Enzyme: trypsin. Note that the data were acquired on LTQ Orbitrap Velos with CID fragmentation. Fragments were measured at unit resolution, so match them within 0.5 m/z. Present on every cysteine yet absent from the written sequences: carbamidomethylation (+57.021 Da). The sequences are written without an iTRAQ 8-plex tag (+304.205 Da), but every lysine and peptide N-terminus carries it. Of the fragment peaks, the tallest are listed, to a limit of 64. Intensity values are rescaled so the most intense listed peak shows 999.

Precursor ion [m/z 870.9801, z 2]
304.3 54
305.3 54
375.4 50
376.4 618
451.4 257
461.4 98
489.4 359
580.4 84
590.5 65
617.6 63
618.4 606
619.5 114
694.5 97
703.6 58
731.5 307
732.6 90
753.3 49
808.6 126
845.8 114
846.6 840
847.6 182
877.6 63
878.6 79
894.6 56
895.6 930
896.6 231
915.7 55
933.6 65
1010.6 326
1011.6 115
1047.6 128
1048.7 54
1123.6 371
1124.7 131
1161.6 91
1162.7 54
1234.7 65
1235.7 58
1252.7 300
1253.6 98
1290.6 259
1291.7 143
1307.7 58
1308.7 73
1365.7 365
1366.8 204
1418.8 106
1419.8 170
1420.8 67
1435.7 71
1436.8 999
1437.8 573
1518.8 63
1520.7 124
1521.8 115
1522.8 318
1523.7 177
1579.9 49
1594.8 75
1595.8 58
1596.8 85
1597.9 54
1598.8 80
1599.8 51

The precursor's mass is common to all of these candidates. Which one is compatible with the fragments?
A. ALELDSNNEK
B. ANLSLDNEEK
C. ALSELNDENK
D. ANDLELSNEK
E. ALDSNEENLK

Answer: A, ALELDSNNEK. b and y ions matched: 18 for A, 6 for B, 8 for C, 10 for D and 6 for E.

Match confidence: 0.99
Explained peaks: y1 (451.4); y2 (580.4); y3 (694.5); y4 (808.6); y5 (895.6); y6 (1010.6); y7 (1123.6); y8 (1252.7); y9 (1365.7); b1 (376.4); b2 (489.4); b3 (618.4); b4 (731.5); b5 (846.6); b6 (933.6); b7 (1047.6); b8 (1161.6); b9 (1290.6); y5-H2O (877.6); y5-NH3 (878.6); y8-H2O (1234.7); b6-H2O (915.7); a2 (461.4); a3 (590.5); a4 (703.6); b3 M+1 (619.5); b4 M+1 (732.6); b5 M+1 (847.6); y5 M+1 (896.6); y6 M+1 (1011.6); b7 M+1 (1048.7); y7 M+1 (1124.7); b8 M+1 (1162.7); y8 M+1 (1253.6); b9 M+1 (1291.7); y9 M+1 (1366.8)